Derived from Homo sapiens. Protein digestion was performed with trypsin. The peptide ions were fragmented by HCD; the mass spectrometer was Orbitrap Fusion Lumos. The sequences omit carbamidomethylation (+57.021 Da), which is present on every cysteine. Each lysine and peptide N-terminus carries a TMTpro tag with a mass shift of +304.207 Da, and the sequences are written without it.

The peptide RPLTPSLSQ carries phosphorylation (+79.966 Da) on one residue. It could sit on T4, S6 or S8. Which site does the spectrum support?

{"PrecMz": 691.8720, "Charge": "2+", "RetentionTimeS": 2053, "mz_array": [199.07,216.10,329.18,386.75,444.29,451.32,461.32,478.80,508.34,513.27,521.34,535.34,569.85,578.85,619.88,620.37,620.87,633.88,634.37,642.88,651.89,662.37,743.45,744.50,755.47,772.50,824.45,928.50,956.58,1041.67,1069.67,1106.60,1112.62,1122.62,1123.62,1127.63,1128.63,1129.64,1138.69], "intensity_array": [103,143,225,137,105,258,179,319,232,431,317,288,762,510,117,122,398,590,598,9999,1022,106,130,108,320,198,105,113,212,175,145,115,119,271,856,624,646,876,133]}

The modified residue is S8: RPLTPSLS[+79.9663]Q. With the modification on S8 there is a fit to b6^2 at 478.80, b7^2 at 535.34 and b6 at 956.58; with it on S6 there is not. The assignment to S8 agrees with b6^2 at 478.80, b7^2 at 535.34 and b6 at 956.58, while the assignment to T4 does not.

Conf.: 99%
What each peak is:
  216.10 y2-98
  329.18 y3-98
  386.75 b4^2
  461.32 b1
  478.80 b6^2
  513.27 y5-98
  535.34 b7^2
  569.85 b8-98^2
  642.88 parent-98^2
  744.50 a4
  755.47 b4-17
  772.50 b4
  824.45 y8-98
  956.58 b6
  1041.67 a7
  1069.67 b7
  1138.69 b8-98